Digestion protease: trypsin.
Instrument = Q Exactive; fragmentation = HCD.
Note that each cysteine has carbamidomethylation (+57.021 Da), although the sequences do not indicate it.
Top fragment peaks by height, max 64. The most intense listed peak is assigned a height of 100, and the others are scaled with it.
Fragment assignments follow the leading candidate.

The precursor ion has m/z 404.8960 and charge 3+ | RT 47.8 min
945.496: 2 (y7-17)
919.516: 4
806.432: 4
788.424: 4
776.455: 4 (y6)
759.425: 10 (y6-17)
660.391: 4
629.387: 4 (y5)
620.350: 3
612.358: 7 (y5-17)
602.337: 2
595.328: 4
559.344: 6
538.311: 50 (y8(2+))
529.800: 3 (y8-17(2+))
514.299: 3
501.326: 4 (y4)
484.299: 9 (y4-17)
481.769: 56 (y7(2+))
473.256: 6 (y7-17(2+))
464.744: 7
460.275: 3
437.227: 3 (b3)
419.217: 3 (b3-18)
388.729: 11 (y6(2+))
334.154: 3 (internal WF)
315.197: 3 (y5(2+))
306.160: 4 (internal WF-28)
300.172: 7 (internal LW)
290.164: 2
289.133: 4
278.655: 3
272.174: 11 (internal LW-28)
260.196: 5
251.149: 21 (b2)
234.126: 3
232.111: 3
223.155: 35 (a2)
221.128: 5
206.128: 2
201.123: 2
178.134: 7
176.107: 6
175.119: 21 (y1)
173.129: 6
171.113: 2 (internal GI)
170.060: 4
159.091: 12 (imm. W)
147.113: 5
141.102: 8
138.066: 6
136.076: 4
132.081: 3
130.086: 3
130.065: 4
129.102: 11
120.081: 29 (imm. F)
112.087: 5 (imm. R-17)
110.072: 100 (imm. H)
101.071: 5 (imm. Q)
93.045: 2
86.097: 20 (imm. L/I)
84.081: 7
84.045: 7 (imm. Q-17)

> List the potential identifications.
HLWFQGIRR, probability 0.99

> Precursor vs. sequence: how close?
Calculated m/z: 404.8965; error: -1.2 ppm.